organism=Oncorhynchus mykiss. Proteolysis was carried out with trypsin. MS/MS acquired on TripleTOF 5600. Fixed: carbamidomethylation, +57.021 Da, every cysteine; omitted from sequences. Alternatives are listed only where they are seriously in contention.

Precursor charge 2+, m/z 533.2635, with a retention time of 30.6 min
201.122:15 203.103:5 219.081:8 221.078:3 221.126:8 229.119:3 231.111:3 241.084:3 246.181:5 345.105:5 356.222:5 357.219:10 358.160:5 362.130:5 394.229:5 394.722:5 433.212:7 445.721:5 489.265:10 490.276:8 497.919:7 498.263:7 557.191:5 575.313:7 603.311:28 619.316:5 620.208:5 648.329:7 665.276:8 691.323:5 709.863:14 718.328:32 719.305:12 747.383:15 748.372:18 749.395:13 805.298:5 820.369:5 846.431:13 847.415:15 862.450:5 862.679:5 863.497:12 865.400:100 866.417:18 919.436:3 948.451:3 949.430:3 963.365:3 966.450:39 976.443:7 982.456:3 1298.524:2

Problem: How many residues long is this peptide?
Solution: 9 residues.

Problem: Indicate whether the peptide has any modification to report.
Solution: No modification to report.

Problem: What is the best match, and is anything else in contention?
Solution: VTFDNDQVK
ID confidence: confident, 99%

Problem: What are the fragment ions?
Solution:
865.400 y7
966.450 y8
718.328 y6
603.311 y5
201.122 b2
489.265 y4
246.181 y2
345.105 int DND
948.451 y8-H2O
949.430 y8-NH3